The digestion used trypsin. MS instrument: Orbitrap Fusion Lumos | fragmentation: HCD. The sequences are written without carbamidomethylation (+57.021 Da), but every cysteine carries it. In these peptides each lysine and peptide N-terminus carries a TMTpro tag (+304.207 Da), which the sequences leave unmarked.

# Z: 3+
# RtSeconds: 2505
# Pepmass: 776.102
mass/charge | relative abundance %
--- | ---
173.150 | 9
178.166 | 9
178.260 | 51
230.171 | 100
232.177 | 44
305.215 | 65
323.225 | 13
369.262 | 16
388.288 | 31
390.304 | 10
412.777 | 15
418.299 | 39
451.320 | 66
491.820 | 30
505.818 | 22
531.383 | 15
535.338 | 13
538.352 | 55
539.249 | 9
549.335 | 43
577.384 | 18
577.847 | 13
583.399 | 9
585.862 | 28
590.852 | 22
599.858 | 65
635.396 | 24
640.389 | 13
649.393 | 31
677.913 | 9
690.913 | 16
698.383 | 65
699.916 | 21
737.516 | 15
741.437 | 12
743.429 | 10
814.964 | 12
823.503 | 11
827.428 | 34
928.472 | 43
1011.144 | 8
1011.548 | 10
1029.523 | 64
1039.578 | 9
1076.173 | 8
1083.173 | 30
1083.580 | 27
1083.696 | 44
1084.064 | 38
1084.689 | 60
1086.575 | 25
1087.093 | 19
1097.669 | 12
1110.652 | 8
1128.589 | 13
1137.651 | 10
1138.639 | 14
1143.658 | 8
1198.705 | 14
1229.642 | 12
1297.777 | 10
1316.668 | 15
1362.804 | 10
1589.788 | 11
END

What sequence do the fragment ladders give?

Precursor neutral mass is 2325.284 Da (m/z 776.102, charge state 3+).

y ions in order from the C-terminus, measured from water plus a proton (19.018):
y1 451.320: +432.302 = K(+304.21)
y2 538.352: +87.032 = S
y3 698.383: +160.031 = C(+57.02)
y4 827.428: +129.045 = E
y5 928.472: +101.044 = T
y6 1029.523: +101.051 = T
y7 1128.589: +99.066 = V
y8 1229.642: +101.053 = T
y9 1316.668: +87.026 = S
y11 1589.788: +273.120 = a gap (could be C(+57.02) + L/I, or S + W, in either order)
Remaining mass between the last y ion and MH+: 736.50 = K(+304.21) with the terminal +304.21

b ladder from the N-terminus, baseline proton = 1.007:
b1 737.516: +736.509 = K(+304.21) with the terminal +304.21
b 1097.669: +360.153 = an open gap
b 1198.705: +101.036 = T
b 1297.777: +99.072 = V

These singly charged ions give only part of the sequence: K[273.120 Da]STVTTECSK.

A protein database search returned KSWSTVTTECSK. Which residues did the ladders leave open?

SW accounts for the 273.120 gap (calc. 273.111).
The whole peptide comes to 2325.282 Da, against 2325.284 measured.

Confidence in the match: confident, 99%
Peak annotations: {"y1": 451.32, "cleaved tag": 305.22, "b5^2": 599.86, "y3": 698.38, "y6": 1029.52, "y2": 538.35, "y5": 928.47, "b4^2": 549.34, "y4": 827.43, "b6^2": 649.39, "b5-18^2": 590.85, "b3^2": 505.82, "b7^2": 699.92, "b1^2": 369.26, "b7-18^2": 690.91, "b1": 737.52, "b2^2": 412.78, "y9": 1316.67, "b5": 1198.71, "b6-18^2": 640.39, "y7": 1128.59, "b9^2": 814.96, "y8": 1229.64, "b4": 1097.67, "b8-18^2": 741.44, "y11": 1589.79, "b6": 1297.78}